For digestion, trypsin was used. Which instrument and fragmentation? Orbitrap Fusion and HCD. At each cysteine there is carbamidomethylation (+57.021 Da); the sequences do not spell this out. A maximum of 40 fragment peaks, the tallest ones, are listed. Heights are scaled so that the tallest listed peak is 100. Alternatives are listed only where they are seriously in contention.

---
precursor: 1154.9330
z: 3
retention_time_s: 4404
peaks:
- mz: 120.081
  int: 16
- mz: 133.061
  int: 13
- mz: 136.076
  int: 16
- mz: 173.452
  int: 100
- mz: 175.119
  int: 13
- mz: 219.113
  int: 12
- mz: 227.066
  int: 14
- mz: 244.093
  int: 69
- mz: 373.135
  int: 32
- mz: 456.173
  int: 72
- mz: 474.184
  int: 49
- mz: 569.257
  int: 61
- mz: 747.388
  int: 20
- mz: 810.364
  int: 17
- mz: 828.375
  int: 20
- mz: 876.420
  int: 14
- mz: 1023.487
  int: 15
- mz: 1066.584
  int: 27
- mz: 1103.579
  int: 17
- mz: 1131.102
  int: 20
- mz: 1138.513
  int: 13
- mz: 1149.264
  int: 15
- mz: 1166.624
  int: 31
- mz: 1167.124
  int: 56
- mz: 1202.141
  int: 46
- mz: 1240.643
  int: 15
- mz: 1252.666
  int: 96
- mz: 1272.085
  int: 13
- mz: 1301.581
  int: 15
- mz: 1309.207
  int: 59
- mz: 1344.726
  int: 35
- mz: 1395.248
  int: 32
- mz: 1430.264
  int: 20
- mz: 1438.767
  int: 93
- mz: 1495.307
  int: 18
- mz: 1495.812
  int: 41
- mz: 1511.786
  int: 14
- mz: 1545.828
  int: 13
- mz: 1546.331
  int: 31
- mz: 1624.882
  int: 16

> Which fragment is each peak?
1252.666,y24++
1438.767,y28++
456.173,b4-H2O
244.093,b2
569.257,b5-H2O
1309.207,y25++
1167.124,y22++ isotope
474.184,b4
1202.141,y23++
1495.812,y29++ isotope
1344.726,y26++
373.135,b3
1395.248,y27++
1546.331,y30++ isotope
1166.624,y22++
1066.584,y20++
1430.264,y28-NH3++
1131.102,y21++
828.375,b8-H2O
747.388,y14-H2O++
1495.307,y29++
1103.579,y10
1624.882,y15
1240.643,y11
1149.264,precursor-NH3+++
227.066,b2-NH3
1511.786,y14
1545.828,y30++
175.119,y1

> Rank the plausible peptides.
DQETISTAITAAETGHLVLGTLHTNSAVQTINR - almost certain

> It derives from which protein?
Twitching motility protein PilT (pilT, A0AA86E1R3, Sulfurospirillum multivorans), residues 211 to 243.